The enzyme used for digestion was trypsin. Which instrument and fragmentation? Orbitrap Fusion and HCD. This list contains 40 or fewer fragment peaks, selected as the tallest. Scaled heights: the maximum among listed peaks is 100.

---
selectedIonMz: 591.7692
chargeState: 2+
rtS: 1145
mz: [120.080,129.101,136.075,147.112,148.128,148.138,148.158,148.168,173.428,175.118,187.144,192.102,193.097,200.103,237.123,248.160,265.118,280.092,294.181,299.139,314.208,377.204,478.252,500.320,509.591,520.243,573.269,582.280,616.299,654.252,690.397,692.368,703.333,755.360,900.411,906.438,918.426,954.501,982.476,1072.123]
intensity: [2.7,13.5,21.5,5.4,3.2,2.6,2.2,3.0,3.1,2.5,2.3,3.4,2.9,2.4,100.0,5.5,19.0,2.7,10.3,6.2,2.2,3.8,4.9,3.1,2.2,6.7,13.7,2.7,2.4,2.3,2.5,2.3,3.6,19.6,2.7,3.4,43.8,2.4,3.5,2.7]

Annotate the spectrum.
y1 +K at 147.112; y2 +T at 248.160; y3 +E at 377.204; y4 +T at 478.252; y6 +YN at 755.360; y7 +Y at 918.426; b2 +TY at 265.118; y1-18 at 129.101; y7-18 at 900.411; a2 at 237.123; imm. Y at 136.075

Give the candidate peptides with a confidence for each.
TYYYNTETK
Confidence in the match: confident, 99%
Close rivals: n/a

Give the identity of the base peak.
The identity of the m/z 237.123 peak is a2: the first 2 residues (TY), charge 1+, minus CO.

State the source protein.
Pre-mRNA-processing factor 40 homolog A (PRPF40A, O75400), residues 156 to 164.

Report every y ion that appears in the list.
y1, y2, y3, y4, y6 and y7.